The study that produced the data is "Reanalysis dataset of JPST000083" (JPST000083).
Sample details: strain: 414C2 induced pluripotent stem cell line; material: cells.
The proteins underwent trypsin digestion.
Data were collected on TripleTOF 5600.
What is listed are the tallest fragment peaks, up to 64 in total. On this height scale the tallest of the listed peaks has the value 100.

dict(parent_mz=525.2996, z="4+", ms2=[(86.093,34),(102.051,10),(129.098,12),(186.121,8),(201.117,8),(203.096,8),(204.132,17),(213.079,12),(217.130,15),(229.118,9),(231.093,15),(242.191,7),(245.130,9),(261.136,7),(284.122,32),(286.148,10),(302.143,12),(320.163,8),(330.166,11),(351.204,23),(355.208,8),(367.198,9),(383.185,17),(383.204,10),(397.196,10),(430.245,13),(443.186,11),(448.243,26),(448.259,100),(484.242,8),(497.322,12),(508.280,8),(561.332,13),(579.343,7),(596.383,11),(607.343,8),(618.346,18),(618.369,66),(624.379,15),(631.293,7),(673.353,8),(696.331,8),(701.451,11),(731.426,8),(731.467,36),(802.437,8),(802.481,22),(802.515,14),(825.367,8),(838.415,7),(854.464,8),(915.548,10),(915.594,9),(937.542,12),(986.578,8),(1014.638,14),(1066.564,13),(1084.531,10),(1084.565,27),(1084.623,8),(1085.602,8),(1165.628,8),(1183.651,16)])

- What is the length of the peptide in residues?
  Peptide length = 20 residues.

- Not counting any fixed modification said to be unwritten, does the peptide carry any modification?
  No.

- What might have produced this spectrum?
    KLPGEVTETEVIALGLPFGK (99%)

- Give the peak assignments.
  {"204.13": "y2", "242.19": "b2", "330.17": "int. EVT", "351.20": "y3", "430.25": "y4-H2O", "448.26": "y4", "484.24": "int. PGEVT", "508.28": "b5-NH3", "561.33": "y5", "596.38": "a6", "607.34": "b6-NH3", "618.37": "y6", "624.38": "b6", "802.48": "y8", "854.46": "b8", "1014.64": "y10", "1084.57": "b10", "1165.63": "b11-H2O"}

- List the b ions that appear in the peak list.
  b2, b6, b8 and b10.